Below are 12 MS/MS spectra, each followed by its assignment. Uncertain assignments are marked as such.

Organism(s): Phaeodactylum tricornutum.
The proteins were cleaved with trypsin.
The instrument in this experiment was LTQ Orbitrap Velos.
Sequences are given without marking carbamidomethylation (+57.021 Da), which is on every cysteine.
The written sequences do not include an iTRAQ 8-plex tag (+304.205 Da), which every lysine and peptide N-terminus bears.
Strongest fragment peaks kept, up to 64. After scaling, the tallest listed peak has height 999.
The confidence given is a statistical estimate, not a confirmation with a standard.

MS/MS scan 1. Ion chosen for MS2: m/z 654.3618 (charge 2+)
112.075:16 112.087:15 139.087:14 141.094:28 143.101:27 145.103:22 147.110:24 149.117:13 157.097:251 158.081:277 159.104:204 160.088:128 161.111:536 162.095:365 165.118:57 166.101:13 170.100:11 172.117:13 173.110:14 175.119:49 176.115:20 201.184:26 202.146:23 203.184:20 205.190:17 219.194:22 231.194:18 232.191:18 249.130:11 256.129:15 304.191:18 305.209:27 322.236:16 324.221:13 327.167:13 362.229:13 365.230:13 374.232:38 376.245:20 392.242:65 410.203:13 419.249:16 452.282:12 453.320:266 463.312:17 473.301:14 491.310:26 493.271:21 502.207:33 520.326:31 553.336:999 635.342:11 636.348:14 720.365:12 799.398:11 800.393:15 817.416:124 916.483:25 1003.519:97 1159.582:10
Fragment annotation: y1 +R (175.119) | y8 (720.365) | y9 +P (817.416) | y10 +V (916.483) | b1 +S (392.242) | b2 +V (491.310) | y9-18 (799.398) | y9-17 (800.393) | b2-18 (473.301) | a2 (463.312) | imm. R-17 (112.087)
Possible peptides: {"SVPSAATASGR": "very likely"}
Precursor error: -4.4 ppm
Cleavages seen: 4 of 10
Measured neutral mass: 1306.709 Da

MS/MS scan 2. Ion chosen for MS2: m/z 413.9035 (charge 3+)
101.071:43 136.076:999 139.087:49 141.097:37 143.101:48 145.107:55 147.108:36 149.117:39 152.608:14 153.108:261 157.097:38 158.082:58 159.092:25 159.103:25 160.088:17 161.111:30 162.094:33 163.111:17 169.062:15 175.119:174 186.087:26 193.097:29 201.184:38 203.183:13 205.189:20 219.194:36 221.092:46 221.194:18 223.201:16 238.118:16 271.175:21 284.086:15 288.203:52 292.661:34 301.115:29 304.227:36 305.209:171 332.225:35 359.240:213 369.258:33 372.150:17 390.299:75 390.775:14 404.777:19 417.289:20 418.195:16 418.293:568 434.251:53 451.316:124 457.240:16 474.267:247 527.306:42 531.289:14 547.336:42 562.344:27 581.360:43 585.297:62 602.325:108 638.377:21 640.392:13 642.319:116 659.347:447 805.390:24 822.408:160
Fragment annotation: y1 +R (175.119) | y2 +I (288.203) | y3 +A (359.240) | y4 +D (474.267) | y5 +Q (602.325) | y6 +G (659.347) | y7 +Y (822.408) | b1 +I (418.293) | b2 +Y (581.360) | b3 +G (638.377) | y2-17 (271.175) | y4-17 (457.240) | y5-17 (585.297) | y5-18^2 (292.661) | y6-17 (642.319) | y7-17 (805.390) | a1 (390.299) | int(GQ) (186.087) | int(YG-28) (193.097) | int(YG) (221.092) | int(GQD) (301.115) | int(GQDA) (372.150) | imm. Q (101.071) | imm. Y (136.076)
Possible peptides: {"IYGQDAIR": "near certain"}
Precursor error: -3.2 ppm
Cleavages seen: 7 of 7
Measured neutral mass: 1238.689 Da

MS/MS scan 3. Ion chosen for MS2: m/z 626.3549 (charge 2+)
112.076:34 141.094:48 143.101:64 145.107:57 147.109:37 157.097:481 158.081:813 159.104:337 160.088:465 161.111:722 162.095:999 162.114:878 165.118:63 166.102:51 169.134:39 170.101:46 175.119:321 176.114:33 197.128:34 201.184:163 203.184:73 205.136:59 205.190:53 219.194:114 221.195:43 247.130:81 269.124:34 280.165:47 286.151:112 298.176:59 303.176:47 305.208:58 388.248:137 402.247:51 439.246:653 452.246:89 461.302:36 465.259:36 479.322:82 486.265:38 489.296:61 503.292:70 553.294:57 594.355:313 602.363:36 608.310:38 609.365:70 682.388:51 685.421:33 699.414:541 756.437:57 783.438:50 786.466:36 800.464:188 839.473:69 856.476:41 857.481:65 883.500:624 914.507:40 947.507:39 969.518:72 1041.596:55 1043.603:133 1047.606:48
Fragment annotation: y1 +R (175.119) | y2 +Q (303.176) | y3 +V (402.247) | y4 +T (503.292) | y5 +V (602.363) | y6 +P (699.414) | y7 +T (800.464) | b1 +M(+15.99) (452.246) | b2 +T (553.294) | y2-17 (286.151) | y4-17 (486.265) | y6-17 (682.388) | y7-17 (783.438) | b2-64 (489.296) | b4-64 (685.421) | b5-64 (786.466) | prec-64^2 (594.355)
Possible peptides: {"M(+15.99)TPVTVQR": "near certain"}
Precursor error: -0.6 ppm
Cleavages seen: 7 of 7
Measured neutral mass: 1250.695 Da

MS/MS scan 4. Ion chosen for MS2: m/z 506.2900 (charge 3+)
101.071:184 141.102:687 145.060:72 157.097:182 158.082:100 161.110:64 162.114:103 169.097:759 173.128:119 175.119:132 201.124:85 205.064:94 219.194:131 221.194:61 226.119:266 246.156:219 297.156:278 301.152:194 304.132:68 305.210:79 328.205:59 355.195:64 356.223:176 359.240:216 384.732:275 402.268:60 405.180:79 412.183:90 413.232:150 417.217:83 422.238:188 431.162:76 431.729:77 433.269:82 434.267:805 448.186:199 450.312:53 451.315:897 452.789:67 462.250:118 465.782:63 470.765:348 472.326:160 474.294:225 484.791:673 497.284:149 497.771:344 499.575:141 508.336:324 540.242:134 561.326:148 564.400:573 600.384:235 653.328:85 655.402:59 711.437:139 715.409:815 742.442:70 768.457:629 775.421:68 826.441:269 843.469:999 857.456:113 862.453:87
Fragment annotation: y1 +K (451.315) | y2 +G (508.336) | y3 +F (655.402) | y3^2 (328.205) | y4 +S (742.442) | y5 +D (857.456) | b1 +Q (433.269) | b2 +Q (561.326) | b4 +VD (775.421) | b5 +S (862.453) | y2-17^2 (246.156) | imm. Q (101.071) | tag ion (305.210)
Possible peptides: {"QQVDSFGK": "very likely"}
Precursor error: -1.6 ppm
Cleavages seen: 7 of 7
Measured neutral mass: 1515.848 Da

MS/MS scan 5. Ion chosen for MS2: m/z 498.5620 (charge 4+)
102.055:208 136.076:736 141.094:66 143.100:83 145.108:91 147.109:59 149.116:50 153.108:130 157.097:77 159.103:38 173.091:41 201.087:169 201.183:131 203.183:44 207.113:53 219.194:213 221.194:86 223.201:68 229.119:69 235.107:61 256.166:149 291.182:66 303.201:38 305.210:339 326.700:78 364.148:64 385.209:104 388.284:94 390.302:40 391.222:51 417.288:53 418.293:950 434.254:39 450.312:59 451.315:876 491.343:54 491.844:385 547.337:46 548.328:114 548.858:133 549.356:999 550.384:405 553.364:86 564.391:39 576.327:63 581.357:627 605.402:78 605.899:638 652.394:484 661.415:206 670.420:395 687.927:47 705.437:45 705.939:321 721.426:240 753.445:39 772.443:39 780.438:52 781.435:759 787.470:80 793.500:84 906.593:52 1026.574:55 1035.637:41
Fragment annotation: y1 +K (451.315) | y2 +V (550.384) | y3^2 +K (491.844) | y4^2 +D (549.356) | y5^2 +I (605.899) | y6^2 +E (670.420) | y7^2 +A (705.939) | y8^2 +Y (787.470) | b1 +L (418.293) | b2 +Y (581.357) | b3 +A (652.394) | b4 +E (781.435) | b7^2 +IDK (721.426) | y6-18^2 (661.415) | a1 (390.302) | a2 (553.364) | a4 (753.445) | int(AE-28) (173.091) | int(AE) (201.087) | int(YA-28) (207.113) | int(ID) (229.119) | int(YA) (235.107) | int(YAE) (364.148) | int(DK) (548.328) | imm. E (102.055) | imm. Y (136.076) | tag ion (305.210)
Possible peptides: {"LYAEIDKVK": "near certain"}
Precursor error: -2.1 ppm
Cleavages seen: 8 of 8
Measured neutral mass: 1990.219 Da

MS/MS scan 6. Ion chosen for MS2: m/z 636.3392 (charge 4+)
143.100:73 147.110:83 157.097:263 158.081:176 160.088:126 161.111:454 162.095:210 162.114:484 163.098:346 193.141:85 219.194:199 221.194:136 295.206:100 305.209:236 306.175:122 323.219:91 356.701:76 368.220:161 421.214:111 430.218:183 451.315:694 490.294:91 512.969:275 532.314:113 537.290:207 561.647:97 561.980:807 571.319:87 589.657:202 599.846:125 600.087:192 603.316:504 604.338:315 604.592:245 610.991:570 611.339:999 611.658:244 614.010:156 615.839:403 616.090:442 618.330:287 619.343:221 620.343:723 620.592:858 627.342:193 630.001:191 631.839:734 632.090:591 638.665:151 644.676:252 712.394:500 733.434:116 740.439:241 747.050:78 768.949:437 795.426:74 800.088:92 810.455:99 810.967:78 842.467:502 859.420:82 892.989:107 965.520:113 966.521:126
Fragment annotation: y1 +K (451.315) | y2^2 +C (306.175) | y3 +T (712.394) | y3^2 (356.701) | y4^2 +M(+15.99) (430.218) | b8^2 (740.439) | b9^2 +G (768.949) | b9^3 (512.969) | b10^2 +M(+15.99) (842.467) | b10^3 (561.980) | b11^3 +M(+15.99) (610.991) | b12^3 +T (644.676) | y4-64 (795.426) | y4-18^2 (421.214) | prec-64^4 (620.343) | prec-18^4 (631.839) | prec-17^4 (632.090) | tag ion (305.209) | prec-64^4 isotope (620.592)
Possible peptides: {"KLRDETGAGM(+15.99)M(+15.99)TCK": "very likely"}
Precursor error: -8.0 ppm
Cleavages seen: 6 of 13
Measured neutral mass: 2541.328 Da

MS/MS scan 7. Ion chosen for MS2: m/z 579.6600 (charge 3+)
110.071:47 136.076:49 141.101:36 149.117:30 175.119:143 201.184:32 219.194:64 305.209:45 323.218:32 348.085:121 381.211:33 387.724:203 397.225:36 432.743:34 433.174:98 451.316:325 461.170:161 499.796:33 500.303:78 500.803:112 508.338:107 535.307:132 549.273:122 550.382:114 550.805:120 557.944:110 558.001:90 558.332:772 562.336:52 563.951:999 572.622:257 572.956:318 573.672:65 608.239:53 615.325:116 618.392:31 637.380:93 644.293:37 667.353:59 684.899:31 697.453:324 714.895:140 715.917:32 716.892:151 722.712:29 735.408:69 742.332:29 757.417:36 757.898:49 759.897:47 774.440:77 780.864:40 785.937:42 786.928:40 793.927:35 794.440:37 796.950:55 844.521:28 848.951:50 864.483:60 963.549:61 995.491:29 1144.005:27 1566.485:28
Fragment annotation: y1 +K (451.316) | y2 +G (508.338) | y3 +E (637.380) | y4 +H (774.440) | y4^2 (387.724) | y9^2 (667.353) | b5 (864.483) | b6 +V (963.549) | b7^2 +H (550.805) | b8^2 +E (615.325) | y4-17 (757.417) | prec-64^3 (558.332) | imm. H (110.071) | tag ion (305.209)
Possible peptides: {"VLEM(+15.99)AVHEGK": "very likely"}
Precursor error: -9.8 ppm
Cleavages seen: 6 of 9
Measured neutral mass: 1735.958 Da

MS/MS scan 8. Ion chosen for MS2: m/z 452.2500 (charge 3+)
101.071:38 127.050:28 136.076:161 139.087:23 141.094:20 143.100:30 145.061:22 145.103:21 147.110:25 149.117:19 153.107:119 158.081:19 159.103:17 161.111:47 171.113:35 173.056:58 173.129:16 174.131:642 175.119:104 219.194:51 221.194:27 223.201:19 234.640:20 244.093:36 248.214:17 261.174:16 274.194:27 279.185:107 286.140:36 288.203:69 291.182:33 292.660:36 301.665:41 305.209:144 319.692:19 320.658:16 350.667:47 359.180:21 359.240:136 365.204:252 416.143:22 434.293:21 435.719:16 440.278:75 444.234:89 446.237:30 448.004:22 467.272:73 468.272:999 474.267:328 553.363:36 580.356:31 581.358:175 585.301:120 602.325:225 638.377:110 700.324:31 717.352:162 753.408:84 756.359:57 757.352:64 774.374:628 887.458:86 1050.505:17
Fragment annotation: y1 +R (175.119) | y2 +I (288.203) | y3 +A (359.240) | y4 +D (474.267) | y5 +Q (602.325) | y5^2 (301.665) | y6 +D (717.352) | y6^2 (359.180) | y7 +G (774.374) | y8 +L (887.458) | y8^2 (444.234) | b1 +Y (468.272) | b2 +L (581.358) | b3 +G (638.377) | b4 +D (753.408) | y5-17 (585.301) | y5-18^2 (292.660) | y6-17 (700.324) | y6-17^2 (350.667) | y7-18 (756.359) | y7-17 (757.352) | y8-17^2 (435.719) | b7-17 (1050.505) | a1 (440.278) | a2 (553.363) | int(GD-28) (145.061) | int(LG) (171.113) | int(GD) (173.056) | int(DQ) (244.093) | int(LGD) (286.140) | int(GDQD) (416.143) | imm. Q (101.071) | imm. Y (136.076)
Possible peptides: {"YLGDQDAIR": "near certain"}
Precursor error: +6.4 ppm
Cleavages seen: 8 of 8
Measured neutral mass: 1353.728 Da

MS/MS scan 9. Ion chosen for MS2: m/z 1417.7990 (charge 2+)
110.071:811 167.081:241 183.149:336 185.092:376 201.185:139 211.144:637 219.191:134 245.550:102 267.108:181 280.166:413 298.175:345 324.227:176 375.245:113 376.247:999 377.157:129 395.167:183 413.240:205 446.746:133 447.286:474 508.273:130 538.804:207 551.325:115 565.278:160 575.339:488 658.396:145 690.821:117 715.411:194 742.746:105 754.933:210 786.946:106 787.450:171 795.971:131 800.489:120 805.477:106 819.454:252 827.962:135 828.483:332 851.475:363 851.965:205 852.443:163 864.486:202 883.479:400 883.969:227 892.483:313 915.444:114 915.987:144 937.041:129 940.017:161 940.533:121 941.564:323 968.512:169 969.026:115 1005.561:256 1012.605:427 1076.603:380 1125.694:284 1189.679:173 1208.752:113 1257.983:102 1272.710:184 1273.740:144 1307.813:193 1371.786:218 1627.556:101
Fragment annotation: y4 (413.240) | b1 +A (376.247) | b2 +A (447.286) | b3 +Q (575.339) | b6 +M(+15.99)GI (892.483) | b7 +L (1005.561) | b8 +A (1076.603) | b9 +L (1189.679) | b12^2 +M(+15.99)VH (786.946) | y2-18 (211.144) | y3-18 (298.175) | b6-64 (828.483) | b7-64 (941.564) | b8-64 (1012.605) | b9-64 (1125.694) | b11-64 (1371.786) | a6 (864.486) | int(PII) (324.227) | int(HEQ-18) (377.157) | int(HEQ) (395.167) | imm. H (110.071) | b12^2 isotope (787.450)
Possible peptides: {"AAQM(+15.99)GILALM(+15.99)VHEQLGVPIIPSLP": "very likely"}
Precursor error: +2.9 ppm
Cleavages seen: 9 of 23
Measured neutral mass: 2833.583 Da

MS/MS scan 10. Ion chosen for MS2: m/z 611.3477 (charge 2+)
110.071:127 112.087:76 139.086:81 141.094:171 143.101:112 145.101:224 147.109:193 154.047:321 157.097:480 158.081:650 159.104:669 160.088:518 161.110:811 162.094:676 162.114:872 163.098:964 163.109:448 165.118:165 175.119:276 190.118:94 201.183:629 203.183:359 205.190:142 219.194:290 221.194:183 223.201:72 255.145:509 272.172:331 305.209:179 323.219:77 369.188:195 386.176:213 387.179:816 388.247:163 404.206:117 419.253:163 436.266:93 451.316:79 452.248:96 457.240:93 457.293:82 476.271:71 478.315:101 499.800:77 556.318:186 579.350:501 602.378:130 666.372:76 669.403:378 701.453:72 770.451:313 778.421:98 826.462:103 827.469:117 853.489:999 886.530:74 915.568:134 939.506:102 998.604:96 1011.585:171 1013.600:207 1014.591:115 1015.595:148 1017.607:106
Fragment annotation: y1 +R (175.119) | y2 +P (272.172) | y5 +VAN (556.318) | y6 +L (669.403) | y7 +T (770.451) | b1 +M(+15.99) (452.248) | b3 +TL (666.372) | y2-17 (255.145) | y3-17 (369.188) | b3-64 (602.378) | b4-64 (701.453) | b6-64 (886.530) | prec-64^2 (579.350) | imm. R-17 (112.087)
Possible peptides: {"M(+15.99)TLVANPR": "very likely"}
Precursor error: -3.7 ppm
Cleavages seen: 5 of 7
Measured neutral mass: 1220.681 Da

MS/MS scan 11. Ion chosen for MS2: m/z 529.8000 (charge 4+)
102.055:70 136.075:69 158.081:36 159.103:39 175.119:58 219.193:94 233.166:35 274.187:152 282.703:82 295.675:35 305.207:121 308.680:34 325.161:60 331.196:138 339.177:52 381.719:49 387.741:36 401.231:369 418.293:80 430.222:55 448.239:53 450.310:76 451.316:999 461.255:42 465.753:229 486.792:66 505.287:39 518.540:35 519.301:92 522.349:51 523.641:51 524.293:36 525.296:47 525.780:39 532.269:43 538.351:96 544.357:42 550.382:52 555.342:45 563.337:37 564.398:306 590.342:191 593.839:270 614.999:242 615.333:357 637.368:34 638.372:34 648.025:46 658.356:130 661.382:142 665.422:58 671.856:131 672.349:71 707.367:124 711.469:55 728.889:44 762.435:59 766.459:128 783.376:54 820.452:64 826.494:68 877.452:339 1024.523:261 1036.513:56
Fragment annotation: y1 +R (175.119) | y2 +V (274.187) | y4 +EE (532.269) | y6^2 +LR (401.231) | y7^2 +E (465.753) | y11^2 (671.856) | y11^3 (448.239) | b3 +RAE (661.382) | b3^2 (331.196) | b4^2 +L (387.741) | b6^2 +PT (486.792) | b8^2 +VD (593.839) | b9^2 +E (658.356) | b13^3 (614.999) | b14^3 +V (648.025) | prec-18^4 (525.296) | imm. E (102.055) | b13^3 isotope (615.333)
Possible peptides: {"RAELPTVDELREEVR": "very likely"}
Precursor error: +5.6 ppm
Cleavages seen: 8 of 14
Measured neutral mass: 2115.171 Da

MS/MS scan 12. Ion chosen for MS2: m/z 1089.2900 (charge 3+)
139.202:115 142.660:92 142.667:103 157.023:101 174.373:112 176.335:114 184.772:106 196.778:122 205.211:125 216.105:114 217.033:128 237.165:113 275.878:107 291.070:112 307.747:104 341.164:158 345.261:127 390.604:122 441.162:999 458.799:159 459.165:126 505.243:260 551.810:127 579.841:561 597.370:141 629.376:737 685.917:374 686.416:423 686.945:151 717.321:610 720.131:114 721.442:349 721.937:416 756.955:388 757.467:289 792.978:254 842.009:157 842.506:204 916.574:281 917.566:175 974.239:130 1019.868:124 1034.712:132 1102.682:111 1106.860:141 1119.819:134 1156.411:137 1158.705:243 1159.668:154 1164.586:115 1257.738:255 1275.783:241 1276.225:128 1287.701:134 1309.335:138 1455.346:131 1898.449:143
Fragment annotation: y4 (505.243) | y6 +PD (717.321) | b6 (916.574) | b11 (1257.738) | b4-18 (686.416)
Possible peptides: {"TQGLLVAGGGVLAAAVAAGIILTNLPDPNQF": "toss-up"}
Measured neutral mass: 3264.848 Da